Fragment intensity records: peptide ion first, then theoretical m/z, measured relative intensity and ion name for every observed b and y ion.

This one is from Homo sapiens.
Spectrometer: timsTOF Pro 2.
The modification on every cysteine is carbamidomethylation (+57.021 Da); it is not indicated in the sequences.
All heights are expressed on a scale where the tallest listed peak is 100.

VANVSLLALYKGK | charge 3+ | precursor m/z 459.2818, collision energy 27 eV
1. m/z 679.414, intensità 100 y6
2. m/z 453.295, intensità 76 y8++
3. m/z 608.377, intensità 75 y5
4. m/z 495.293, intensità 70 y4
5. m/z 332.229, intensità 70 y3
6. m/z 792.498, intensità 57 y7
7. m/z 384.224, intensità 42 b4
8. m/z 638.885, intensità 42 y12++
9. m/z 496.811, intensità 39 y9++
10. m/z 603.366, intensità 35 y11++
11. m/z 340.211, intensità 34 y6++
12. m/z 546.345, intensità 34 y10++
13. m/z 285.156, intensità 29 b3
14. m/z 584.340, intensità 27 b6
15. m/z 905.582, intensità 26 y8
16. m/z 992.614, intensità 24 y9
17. m/z 1091.682, intensità 21 y10

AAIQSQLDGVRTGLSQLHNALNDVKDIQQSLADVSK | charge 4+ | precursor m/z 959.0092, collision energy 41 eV
1. m/z 886.973, intensità 100 y16++
2. m/z 1048.043, intensità 100 y19++
3. m/z 666.362, intensità 96 y12++
4. m/z 715.896, intensità 83 y13++
5. m/z 1212.130, intensità 82 y22++
6. m/z 712.399, intensità 77 b7
7. m/z 1104.585, intensità 71 y20++
8. m/z 448.240, intensità 68 y4
9. m/z 1203.622, intensità 63 y11
10. m/z 1297.686, intensità 61 b13
11. m/z 975.511, intensità 58 y9
12. m/z 488.259, intensità 57 y9++
13. m/z 1493.789, intensità 56 b28++
14. m/z 847.452, intensità 52 y8
15. m/z 827.426, intensità 15 b8

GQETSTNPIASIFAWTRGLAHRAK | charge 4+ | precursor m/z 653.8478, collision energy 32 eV
1. m/z 842.973, intensità 100 y15++
2. m/z 948.042, intensità 40 y17++
3. m/z 707.397, intensità 36 y12++
4. m/z 763.939, intensità 31 y13++
5. m/z 633.863, intensità 26 y11++
6. m/z 807.455, intensità 25 y14++
7. m/z 454.780, intensità 19 y8++
8. m/z 718.300, intensità 17 b7
9. m/z 416.178, intensità 17 b4
10. m/z 899.515, intensità 16 y16++
11. m/z 315.130, intensità 15 b3
12. m/z 511.310, intensità 14 y4
13. m/z 999.474, intensità 12 b10
14. m/z 1055.587, intensità 12 y19++
15. m/z 928.437, intensità 11 b9
16. m/z 505.304, intensità 11 y9++
17. m/z 598.344, intensità 11 y10++
18. m/z 1199.590, intensità 11 b12
19. m/z 1099.103, intensità 11 y20++
20. m/z 695.431, intensità 10 y6
21. m/z 815.353, intensità 10 b8
22. m/z 503.210, intensità 10 b5
23. m/z 604.257, intensità 9 b6
24. m/z 582.347, intensità 9 y5
25. m/z 1005.063, intensità 8 y18++
26. m/z 752.453, intensità 7 y7
27. m/z 1086.506, intensità 7 b11

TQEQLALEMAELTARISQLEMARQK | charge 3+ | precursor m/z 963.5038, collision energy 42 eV
1. m/z 1145.106, intensità 100 y20++
2. m/z 600.299, intensità 69 b5
3. m/z 1109.588, intensità 52 y19++
4. m/z 487.215, intensità 49 b4
5. m/z 359.156, intensità 43 b3
6. m/z 1053.046, intensità 42 y18++
7. m/z 1203.651, intensità 34 y10
8. m/z 1201.648, intensità 32 y21++
9. m/z 923.004, intensità 26 y16++
10. m/z 766.422, intensità 25 y13++
11. m/z 1330.199, intensità 25 y23++
12. m/z 913.463, intensità 25 b8
13. m/z 887.486, intensità 23 y15++
14. m/z 784.420, intensità 22 b7
15. m/z 633.350, intensità 21 y5
16. m/z 230.114, intensità 21 b2
17. m/z 671.336, intensità 21 b6
18. m/z 545.787, intensità 19 y9++
19. m/z 680.380, intensità 18 y11++
20. m/z 762.393, intensità 17 y6
21. m/z 988.524, intensità 17 y17++
22. m/z 822.964, intensità 16 y14++
23. m/z 1357.667, intensità 16 b12
24. m/z 502.310, intensità 16 y4
25. m/z 216.140, intensità 14 y3++
26. m/z 1003.535, intensità 12 y8
27. m/z 1115.540, intensità 12 b10
28. m/z 1244.583, intensità 11 b11
29. m/z 1090.567, intensità 11 y9
30. m/z 843.430, intensità 10 b15++
31. m/z 1044.503, intensità 10 b9
32. m/z 1265.678, intensità 10 y22++
33. m/z 1128.581, intensità 8 b20++
34. m/z 438.242, intensità 2 y7++

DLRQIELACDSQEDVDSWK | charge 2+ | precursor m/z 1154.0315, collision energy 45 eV
1. m/z 420.224, intensità 100 y3
2. m/z 513.278, intensità 84 b4
3. m/z 1093.480, intensità 60 y9
4. m/z 1429.674, intensità 58 b12
5. m/z 1368.537, intensità 43 y11
6. m/z 634.320, intensità 23 y5
7. m/z 1301.615, intensità 8 b11

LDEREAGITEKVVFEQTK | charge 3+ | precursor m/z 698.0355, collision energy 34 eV
1. m/z 850.467, intensità 100 y7
2. m/z 714.342, intensità 94 b6
3. m/z 720.888, intensità 68 b13++
4. m/z 990.008, intensità 67 y17++
5. m/z 604.830, intensità 56 y10++
6. m/z 751.398, intensità 55 y6
7. m/z 652.330, intensità 54 y5
8. m/z 789.922, intensità 52 y14++
9. m/z 932.494, intensità 51 y16++
10. m/z 621.820, intensità 50 b11++
11. m/z 671.354, intensità 49 b12++
12. m/z 489.785, intensità 47 y8++
13. m/z 985.495, intensità 40 b9
14. m/z 884.447, intensità 39 b8
15. m/z 922.973, intensità 35 b16++
16. m/z 1114.537, intensità 31 b10
17. m/z 643.305, intensità 27 b5
18. m/z 771.363, intensità 24 b7
19. m/z 514.262, intensità 21 b4
20. m/z 978.562, intensità 11 y8
21. m/z 1107.604, intensità 8 y9

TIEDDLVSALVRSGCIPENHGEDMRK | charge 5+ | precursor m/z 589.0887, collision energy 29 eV
1. m/z 687.320, intensità 100 b6
2. m/z 872.404, intensità 88 y7
3. m/z 606.775, intensità 83 y10++
4. m/z 700.375, intensità 76 b13++
5. m/z 735.345, intensità 71 y6
6. m/z 574.235, intensità 64 b5
7. m/z 786.388, intensità 63 b7
8. m/z 873.420, intensità 58 b8
9. m/z 434.254, intensità 42 y3
10. m/z 1212.543, intensità 41 y10
11. m/z 1542.679, intensità 39 y13

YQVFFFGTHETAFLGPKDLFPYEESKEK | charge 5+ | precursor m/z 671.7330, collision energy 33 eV
1. m/z 505.245, intensità 100 y8++
2. m/z 620.325, intensità 94 y5
3. m/z 1009.484, intensità 78 y8
4. m/z 491.282, intensità 66 y4
5. m/z 912.431, intensità 56 y7
6. m/z 292.129, intensità 54 b2
7. m/z 391.198, intensità 47 b3
8. m/z 749.368, intensità 46 y6
9. m/z 1043.507, intensità 44 b18++
10. m/z 999.515, intensità 41 y17++
11. m/z 1050.038, intensità 34 y18++
12. m/z 246.145, intensità 34 y4++
13. m/z 832.403, intensità 32 b6
14. m/z 692.835, intensità 32 y11++
15. m/z 578.780, intensità 29 y9++
16. m/z 788.367, intensità 29 b13++
17. m/z 375.187, intensità 28 y6++
18. m/z 1114.560, intensità 27 y19++
19. m/z 1575.727, intensità 26 b13
20. m/z 1183.089, intensità 25 y20++
21. m/z 685.334, intensità 24 b5
22. m/z 833.920, intensità 23 y14++
23. m/z 276.155, intensità 23 y2
24. m/z 889.424, intensità 22 b7
25. m/z 1262.124, intensità 21 y22++
26. m/z 1384.663, intensità 18 y11
27. m/z 963.996, intensità 17 y16++
28. m/z 1100.049, intensità 17 b19++
29. m/z 404.250, intensità 17 y3
30. m/z 1335.658, intensità 17 y23++
31. m/z 805.409, intensità 16 y13++
32. m/z 1269.636, intensità 14 y10
33. m/z 1233.613, intensità 10 y21++
34. m/z 538.266, intensità 8 b4
35. m/z 1156.552, intensità 6 y9
36. m/z 635.322, intensità 3 y10++

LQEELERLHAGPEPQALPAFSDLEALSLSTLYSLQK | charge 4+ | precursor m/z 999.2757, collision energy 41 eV
1. m/z 1271.651, intensità 100 b23++
2. m/z 275.171, intensità 84 y2
3. m/z 388.255, intensità 81 y3
4. m/z 852.483, intensità 80 y7
5. m/z 475.287, intensità 76 y4
6. m/z 1114.079, intensità 74 b20++
7. m/z 1052.599, intensità 69 y9
8. m/z 751.435, intensità 69 y6
9. m/z 638.351, intensità 67 y5
10. m/z 1371.690, intensità 65 b25++
11. m/z 1622.330, intensità 64 b30++
12. m/z 939.515, intensità 61 y8
13. m/z 956.500, intensità 61 b17++
14. m/z 1157.595, intensità 58 b21++
15. m/z 1198.141, intensità 58 y22++
16. m/z 1252.715, intensità 48 y11
17. m/z 1452.794, intensità 46 y13
18. m/z 1336.172, intensità 45 b24++
19. m/z 613.319, intensità 44 b5
20. m/z 1215.108, intensità 42 b22++
21. m/z 1139.631, intensità 38 y10
22. m/z 1388.226, intensità 35 y26++
23. m/z 1148.606, intensità 17 b9
24. m/z 1219.643, intensità 14 b10
25. m/z 899.958, intensità 8 b16++
26. m/z 864.439, intensità 6 b15++

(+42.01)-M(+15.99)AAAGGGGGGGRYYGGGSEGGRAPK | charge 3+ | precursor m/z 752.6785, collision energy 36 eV
1. m/z 813.393, intensità 100 y17++
2. m/z 998.473, intensità 99 y23++
3. m/z 756.371, intensità 78 y15++
4. m/z 962.954, intensità 71 y22++
5. m/z 649.810, intensità 66 y13++
6. m/z 927.435, intensità 65 y21++
7. m/z 898.925, intensità 65 y20++
8. m/z 585.347, intensità 62 y6
9. m/z 870.414, intensità 60 y19++
10. m/z 858.443, intensità 50 y9
11. m/z 745.293, intensità 48 b10
12. m/z 915.464, intensità 44 y10
13. m/z 528.325, intensità 41 y5
14. m/z 1033.991, intensità 36 y24++
15. m/z 471.304, intensità 24 y4

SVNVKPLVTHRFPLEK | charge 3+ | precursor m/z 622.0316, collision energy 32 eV
1. m/z 668.890, intensità 100 y11++
2. m/z 839.494, intensità 56 y14++
3. m/z 794.970, intensità 51 b14++
4. m/z 782.472, intensità 47 y13++
5. m/z 276.155, intensità 35 y2
6. m/z 400.219, intensità 35 b4
7. m/z 732.938, intensità 35 y12++
8. m/z 837.519, intensità 31 b8
9. m/z 563.822, intensità 31 y9++
10. m/z 620.364, intensità 31 y10++
11. m/z 301.151, intensità 28 b3
12. m/z 486.292, intensità 28 y4
13. m/z 859.491, intensità 27 b15++
14. m/z 633.361, intensità 27 y5
15. m/z 625.367, intensità 25 b6
16. m/z 689.901, intensità 25 b12++
17. m/z 938.567, intensità 24 b9
18. m/z 1336.774, intensità 24 y11
19. m/z 738.451, intensità 24 b7
20. m/z 389.239, intensità 23 y3
21. m/z 616.367, intensità 20 b11++
22. m/z 789.462, intensità 20 y6
23. m/z 514.288, intensità 20 y8++
24. m/z 1027.568, intensità 17 y8
25. m/z 1231.727, intensità 16 b11
26. m/z 1126.637, intensità 15 y9
27. m/z 926.521, intensità 14 y7